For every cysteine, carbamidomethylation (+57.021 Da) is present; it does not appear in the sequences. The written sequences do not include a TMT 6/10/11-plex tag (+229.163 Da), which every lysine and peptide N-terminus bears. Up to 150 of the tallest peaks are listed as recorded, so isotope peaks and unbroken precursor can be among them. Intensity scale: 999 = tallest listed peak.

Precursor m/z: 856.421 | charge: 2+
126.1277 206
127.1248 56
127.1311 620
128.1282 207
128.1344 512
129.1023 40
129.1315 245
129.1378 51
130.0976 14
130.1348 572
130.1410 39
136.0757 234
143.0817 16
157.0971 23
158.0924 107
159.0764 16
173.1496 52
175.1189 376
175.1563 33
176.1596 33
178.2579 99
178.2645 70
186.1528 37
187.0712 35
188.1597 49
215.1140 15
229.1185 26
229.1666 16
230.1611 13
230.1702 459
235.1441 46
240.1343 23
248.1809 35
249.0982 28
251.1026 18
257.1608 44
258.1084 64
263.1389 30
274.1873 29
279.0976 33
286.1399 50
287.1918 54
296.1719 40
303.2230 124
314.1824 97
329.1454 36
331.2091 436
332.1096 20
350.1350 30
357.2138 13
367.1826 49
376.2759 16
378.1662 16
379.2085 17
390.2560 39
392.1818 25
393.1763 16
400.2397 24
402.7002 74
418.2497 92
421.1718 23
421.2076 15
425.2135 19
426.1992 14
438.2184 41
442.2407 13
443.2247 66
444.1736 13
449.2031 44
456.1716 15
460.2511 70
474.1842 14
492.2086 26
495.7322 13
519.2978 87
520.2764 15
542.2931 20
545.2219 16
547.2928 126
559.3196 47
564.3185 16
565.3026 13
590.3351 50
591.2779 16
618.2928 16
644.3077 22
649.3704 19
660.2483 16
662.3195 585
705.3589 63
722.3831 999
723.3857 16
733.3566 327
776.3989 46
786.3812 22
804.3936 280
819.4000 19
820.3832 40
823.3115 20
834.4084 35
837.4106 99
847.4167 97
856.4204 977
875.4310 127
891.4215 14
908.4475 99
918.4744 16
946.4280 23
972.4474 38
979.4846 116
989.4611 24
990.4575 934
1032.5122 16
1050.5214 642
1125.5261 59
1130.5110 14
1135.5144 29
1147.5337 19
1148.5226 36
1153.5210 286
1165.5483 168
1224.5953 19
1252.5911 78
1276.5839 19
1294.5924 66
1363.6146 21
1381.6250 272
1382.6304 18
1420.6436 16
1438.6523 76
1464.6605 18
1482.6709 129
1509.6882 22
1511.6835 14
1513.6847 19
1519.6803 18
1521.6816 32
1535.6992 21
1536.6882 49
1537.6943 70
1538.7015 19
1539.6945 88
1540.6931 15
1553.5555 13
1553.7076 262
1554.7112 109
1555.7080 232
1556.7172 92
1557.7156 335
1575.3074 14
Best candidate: TSEDAAADYVEGVR
Reliability: firm
Chemical formula: C69[13C]4H115N18[15N]O28
Intensity explained: 81%
Backbone bonds with an ion: 12 of 13
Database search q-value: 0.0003
Species: Cricetulus griseus
Observed mass: 1710.827 Da
Residues whose order the peaks leave open: T1-S2
Labelled peaks: [(126.1277, "reporter ion"), (127.1248, "reporter ion"), (127.1311, "reporter ion"), (128.1282, "reporter ion"), (128.1344, "reporter ion"), (129.1023, "internal-GV-28"), (129.1315, "reporter ion"), (129.1378, "reporter ion"), (130.1348, "reporter ion"), (130.1410, "reporter ion"), (136.0757, "imm. Y"), (143.0817, "internal-AA"), (157.0971, "internal-GV"), (158.0924, "y1-17"), (159.0764, "internal-DA-28"), (175.1189, "y1"), (187.0712, "internal-DA"), (229.1185, "internal-VE"), (230.1702, "cleaved tag"), (235.1441, "internal-YV-28"), (251.1026, "internal-DY-28"), (257.1608, "y2-17"), (258.1084, "internal-DAA"), (263.1389, "internal-YV"), (274.1873, "y2"), (279.0976, "internal-DY"), (286.1399, "internal-VEG"), (303.2230, "a1"), (314.1824, "y3-17"), (329.1454, "internal-DAAA"), (331.2091, "y3"), (332.1096, "internal-SED"), (350.1350, "internal-ADY"), (378.1662, "internal-DYV"), (390.2560, "a2"), (392.1818, "internal-YVE"), (400.2397, "b2-18"), (418.2497, "b2"), (421.1718, "internal-AADY"), (442.2407, "y4-18"), (443.2247, "y4-17"), (449.2031, "internal-ADYV"), (460.2511, "y4"), (519.2978, "a3"), (542.2931, "y5-17"), (547.2928, "b3"), (559.3196, "y5"), (644.3077, "b4-18"), (662.3195, "b4"), (705.3589, "y6-17"), (722.3831, "y6"), (723.3857, "y6 iso1"), (733.3566, "b5"), (776.3989, "a6"), (786.3812, "b6-18"), (804.3936, "b6"), (819.4000, "y7-18"), (820.3832, "y7-17"), (837.4106, "y7"), (847.4167, "precursor-18^2+"), (856.4204, "precursor^2+"), (875.4310, "b7"), (891.4215, "y8-17"), (908.4475, "y8"), (972.4474, "b8-18"), (979.4846, "y9"), (990.4575, "b8"), (1032.5122, "y10-18"), (1050.5214, "y10"), (1125.5261, "a9"), (1135.5144, "b9-18"), (1147.5337, "y11-18"), (1148.5226, "y11-17"), (1153.5210, "b9"), (1165.5483, "y11"), (1224.5953, "a10"), (1252.5911, "b10"), (1276.5839, "y12-18"), (1294.5924, "y12"), (1363.6146, "b11-18"), (1381.6250, "b11"), (1382.6304, "b11 iso1"), (1420.6436, "b12-18"), (1438.6523, "b12")]

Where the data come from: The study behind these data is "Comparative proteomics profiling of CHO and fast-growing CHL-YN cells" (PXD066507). Taxon: Cricetulus griseus. The digesting enzyme was trypsin. Setup: Orbitrap Fusion Lumos, HCD.